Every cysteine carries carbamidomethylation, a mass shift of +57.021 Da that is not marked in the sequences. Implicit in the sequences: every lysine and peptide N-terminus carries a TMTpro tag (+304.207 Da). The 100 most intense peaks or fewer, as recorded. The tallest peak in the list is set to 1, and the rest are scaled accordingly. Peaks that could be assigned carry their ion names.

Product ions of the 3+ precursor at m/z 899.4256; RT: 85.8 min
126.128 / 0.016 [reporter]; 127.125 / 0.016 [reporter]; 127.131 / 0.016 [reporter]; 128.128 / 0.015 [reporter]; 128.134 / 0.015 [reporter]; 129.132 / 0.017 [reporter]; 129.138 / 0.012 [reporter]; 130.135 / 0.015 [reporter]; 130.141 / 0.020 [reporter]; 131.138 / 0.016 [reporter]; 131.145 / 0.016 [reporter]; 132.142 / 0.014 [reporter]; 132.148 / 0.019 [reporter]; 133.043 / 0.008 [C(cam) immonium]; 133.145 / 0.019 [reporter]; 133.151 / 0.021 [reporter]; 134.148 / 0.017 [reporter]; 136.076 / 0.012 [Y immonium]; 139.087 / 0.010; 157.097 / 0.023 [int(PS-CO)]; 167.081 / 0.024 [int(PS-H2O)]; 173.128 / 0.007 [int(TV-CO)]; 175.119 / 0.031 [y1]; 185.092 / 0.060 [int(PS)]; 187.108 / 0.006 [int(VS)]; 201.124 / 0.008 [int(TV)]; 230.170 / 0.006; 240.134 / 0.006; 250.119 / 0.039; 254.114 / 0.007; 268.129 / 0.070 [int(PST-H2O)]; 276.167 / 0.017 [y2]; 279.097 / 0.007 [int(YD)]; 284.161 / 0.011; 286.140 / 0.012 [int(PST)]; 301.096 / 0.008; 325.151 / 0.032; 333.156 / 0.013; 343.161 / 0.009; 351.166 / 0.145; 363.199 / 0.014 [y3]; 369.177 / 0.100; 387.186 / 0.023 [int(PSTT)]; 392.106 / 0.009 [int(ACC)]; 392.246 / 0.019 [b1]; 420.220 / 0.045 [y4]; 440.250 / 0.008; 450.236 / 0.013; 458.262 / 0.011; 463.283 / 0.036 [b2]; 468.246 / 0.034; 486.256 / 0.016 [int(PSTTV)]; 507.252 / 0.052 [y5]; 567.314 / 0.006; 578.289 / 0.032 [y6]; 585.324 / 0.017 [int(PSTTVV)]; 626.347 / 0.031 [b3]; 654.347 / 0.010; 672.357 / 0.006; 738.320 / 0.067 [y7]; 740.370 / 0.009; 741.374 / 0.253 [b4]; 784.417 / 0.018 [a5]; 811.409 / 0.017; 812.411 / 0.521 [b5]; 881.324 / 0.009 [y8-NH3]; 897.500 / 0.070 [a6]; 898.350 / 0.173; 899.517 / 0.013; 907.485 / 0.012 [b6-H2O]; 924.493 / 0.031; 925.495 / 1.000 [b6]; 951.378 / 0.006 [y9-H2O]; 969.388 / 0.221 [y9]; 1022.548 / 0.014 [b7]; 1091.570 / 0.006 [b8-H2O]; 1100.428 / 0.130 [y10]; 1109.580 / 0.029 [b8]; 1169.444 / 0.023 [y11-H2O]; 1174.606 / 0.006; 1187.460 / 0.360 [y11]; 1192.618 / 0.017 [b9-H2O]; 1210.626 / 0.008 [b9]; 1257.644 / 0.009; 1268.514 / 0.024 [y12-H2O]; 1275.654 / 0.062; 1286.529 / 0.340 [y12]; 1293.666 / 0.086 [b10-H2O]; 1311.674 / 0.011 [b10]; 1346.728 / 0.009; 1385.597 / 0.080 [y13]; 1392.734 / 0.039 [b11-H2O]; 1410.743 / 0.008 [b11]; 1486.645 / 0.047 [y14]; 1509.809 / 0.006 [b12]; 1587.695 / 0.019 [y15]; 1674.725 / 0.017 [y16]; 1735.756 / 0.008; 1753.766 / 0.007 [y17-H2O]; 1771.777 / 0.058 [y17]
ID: SAYDALPSTTVVSMACCASGSTR
Estimated confidence: near certain
Elemental formula: C104[13C]7H183N29[15N]2O40S3; Error: -1.0 ppm; Backbone bonds with an ion: 21 of 22; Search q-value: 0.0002; Source protein: Glycogen debranching enzyme (Agl, A6HVA9)

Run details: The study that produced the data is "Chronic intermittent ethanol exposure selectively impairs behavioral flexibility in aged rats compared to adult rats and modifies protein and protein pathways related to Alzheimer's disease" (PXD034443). The sample comes from Rattus norvegicus. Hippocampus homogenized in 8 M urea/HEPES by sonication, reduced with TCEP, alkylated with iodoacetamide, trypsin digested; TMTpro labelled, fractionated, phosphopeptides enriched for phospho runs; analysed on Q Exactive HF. The sample: material: hippocampus; time: young adult (8 weeks old at start); tmt mix: ethanol gavage and water gavage rats; fraction: 3. Proteins were proteolysed with trypsin. Measured on Q Exactive HF.